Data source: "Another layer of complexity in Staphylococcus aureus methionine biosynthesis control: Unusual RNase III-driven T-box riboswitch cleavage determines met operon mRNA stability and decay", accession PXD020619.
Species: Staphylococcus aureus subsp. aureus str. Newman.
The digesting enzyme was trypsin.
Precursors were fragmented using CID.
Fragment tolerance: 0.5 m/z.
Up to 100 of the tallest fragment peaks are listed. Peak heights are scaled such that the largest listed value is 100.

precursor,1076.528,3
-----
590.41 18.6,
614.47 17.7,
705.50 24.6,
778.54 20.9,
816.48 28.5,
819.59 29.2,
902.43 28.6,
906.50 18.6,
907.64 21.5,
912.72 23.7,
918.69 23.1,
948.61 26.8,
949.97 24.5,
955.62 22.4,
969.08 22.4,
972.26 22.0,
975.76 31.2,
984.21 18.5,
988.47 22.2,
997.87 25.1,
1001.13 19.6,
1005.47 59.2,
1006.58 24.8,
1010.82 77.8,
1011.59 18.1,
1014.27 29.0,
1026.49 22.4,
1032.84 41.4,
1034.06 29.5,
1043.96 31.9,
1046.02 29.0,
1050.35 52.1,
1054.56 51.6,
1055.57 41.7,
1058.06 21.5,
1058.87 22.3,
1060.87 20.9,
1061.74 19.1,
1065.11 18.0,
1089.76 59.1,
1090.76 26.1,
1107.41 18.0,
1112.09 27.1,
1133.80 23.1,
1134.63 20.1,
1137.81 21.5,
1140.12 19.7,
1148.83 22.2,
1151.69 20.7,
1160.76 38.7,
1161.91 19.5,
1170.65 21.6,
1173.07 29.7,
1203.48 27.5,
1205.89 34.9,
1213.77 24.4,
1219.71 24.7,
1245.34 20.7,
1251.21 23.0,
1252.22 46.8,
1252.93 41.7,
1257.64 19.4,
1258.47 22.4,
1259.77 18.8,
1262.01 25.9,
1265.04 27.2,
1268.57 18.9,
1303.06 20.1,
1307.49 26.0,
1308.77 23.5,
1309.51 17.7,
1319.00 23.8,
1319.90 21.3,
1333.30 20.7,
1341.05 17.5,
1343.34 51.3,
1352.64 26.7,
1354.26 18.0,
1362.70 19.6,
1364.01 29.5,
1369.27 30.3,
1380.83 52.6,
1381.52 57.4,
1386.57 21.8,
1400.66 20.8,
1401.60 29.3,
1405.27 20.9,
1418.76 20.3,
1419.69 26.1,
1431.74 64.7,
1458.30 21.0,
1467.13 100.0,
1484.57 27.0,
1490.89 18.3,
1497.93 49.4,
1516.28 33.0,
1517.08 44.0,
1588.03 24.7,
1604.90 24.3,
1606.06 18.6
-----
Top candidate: NVDVDAYEVGQEVSVDTFVAGDVIDVTGVSK via the M+1 peak (leaning); NVDVDAYEVGQ(deam)EVSVDTFVAGDVIDVTGVSK (doubtful)
Protein match: Large ribosomal subunit protein uL3 (rplC, A6QJ92); Species: Staphylococcus aureus
Peak labels (first sequence):
ion	m/z
y6	590.41
b6	614.47
y7	705.50
b8	906.50
b18-H2O²⁺	975.76
b9	1005.47
b9 iso1	1006.58
y10	1032.84
y11	1089.76
y11 iso1	1090.76
y12	1160.76
y12 iso1	1161.91
b24-H2O²⁺	1252.93
y13	1259.77
b24²⁺	1262.01
y25²⁺	1307.49
y27²⁺ or b13-H2O	1400.66
b13	1418.76
b15	1604.90
b15 iso1	1606.06